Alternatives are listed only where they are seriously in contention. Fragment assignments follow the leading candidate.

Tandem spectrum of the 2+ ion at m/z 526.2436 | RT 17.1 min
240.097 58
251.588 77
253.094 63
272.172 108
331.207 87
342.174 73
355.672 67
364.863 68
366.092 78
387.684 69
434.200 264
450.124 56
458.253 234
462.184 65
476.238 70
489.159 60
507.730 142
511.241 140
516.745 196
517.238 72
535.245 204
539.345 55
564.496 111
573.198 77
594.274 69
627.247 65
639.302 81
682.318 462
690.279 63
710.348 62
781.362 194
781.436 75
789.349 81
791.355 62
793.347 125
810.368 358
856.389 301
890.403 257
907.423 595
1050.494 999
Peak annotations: 907.423: y8; 682.318: y6; 810.368: y7; 434.200: y4; 890.403: y8-NH3; 535.245: y5; 793.347: y7-NH3; 517.238: b5
Likeliest peptide: GSPQFTSGDR
Estimated probability: 0.99
PTMs: none; Elemental formula: C43H66N14O17; Calculated mass: 1050.4730 Da; Error: -0.4 ppm; Bond coverage: 5 of 9

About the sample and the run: The origin of the sample is Caulobacter vibrioides NA1000. The peptides result from digestion with trypsin. Data acquired on timsTOF Pro.